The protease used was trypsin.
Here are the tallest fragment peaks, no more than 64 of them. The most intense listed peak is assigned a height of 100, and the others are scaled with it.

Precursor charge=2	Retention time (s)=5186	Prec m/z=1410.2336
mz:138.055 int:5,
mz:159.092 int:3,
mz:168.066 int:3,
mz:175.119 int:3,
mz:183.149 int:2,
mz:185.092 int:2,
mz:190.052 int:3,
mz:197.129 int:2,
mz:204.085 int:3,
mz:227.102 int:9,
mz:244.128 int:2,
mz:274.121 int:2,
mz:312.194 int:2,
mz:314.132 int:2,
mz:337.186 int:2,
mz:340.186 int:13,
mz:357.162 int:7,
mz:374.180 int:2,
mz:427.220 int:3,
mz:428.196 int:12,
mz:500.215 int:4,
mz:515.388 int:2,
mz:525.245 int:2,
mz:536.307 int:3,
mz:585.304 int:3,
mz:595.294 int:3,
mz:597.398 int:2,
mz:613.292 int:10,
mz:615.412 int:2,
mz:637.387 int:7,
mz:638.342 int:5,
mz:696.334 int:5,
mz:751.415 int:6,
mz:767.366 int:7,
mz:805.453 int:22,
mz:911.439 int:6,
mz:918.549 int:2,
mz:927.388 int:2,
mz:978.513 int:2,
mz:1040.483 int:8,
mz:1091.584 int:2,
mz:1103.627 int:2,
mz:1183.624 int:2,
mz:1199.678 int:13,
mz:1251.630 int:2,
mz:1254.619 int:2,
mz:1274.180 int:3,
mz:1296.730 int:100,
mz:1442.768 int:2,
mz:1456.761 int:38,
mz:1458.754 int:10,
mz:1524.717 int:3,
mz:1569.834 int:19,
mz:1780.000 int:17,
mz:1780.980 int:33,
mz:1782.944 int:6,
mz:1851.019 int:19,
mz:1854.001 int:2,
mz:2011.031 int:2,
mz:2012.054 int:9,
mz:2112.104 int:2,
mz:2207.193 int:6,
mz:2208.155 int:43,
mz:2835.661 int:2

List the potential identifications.
WSPELPVC[Carbamidomethyl]APIIC[Carbamidomethyl]PPPSIPTFATLR 99%

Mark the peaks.
159.092 = immonium W, 175.119 = y(1), 185.092 = internal SP, 197.129 = internal PV, 227.102 = internal PE, 274.121 = b(2), 312.194 = internal IPT, 340.186 = internal PEL, 357.162 = internal PVC[Carbamidomethyl], 427.220 = internal SPEL, 428.196 = internal PVC[Carbamidomethyl]A, 500.215 = b(4), 525.245 = internal PVC[Carbamidomethyl]AP, 536.307 = internal PELPV, 585.304 = a(5), 595.294 = b(5)-H2O, 613.292 = b(5), 696.334 = internal PELPVC[Carbamidomethyl], 805.453 = y(7), 918.549 = y(8), 1040.483 = b(9), 1199.678 = y(11), 1296.730 = y(12), 1456.761 = y(13), 1569.834 = y(14), 1780.000 = y(16), 1851.019 = y(17), 2011.031 = y(18), 2112.104 = b(19), 2207.193 = y(20)

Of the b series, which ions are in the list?
b2, b4, b5, b9 and b19.

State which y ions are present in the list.
y1, y7, y8, y11, y12, y13, y14, y16, y17, y18 and y20.

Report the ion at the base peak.
m/z 1296.730 is identified as y(12), representing the last 12 residues (PPPSIPTFATLR), charge 1+.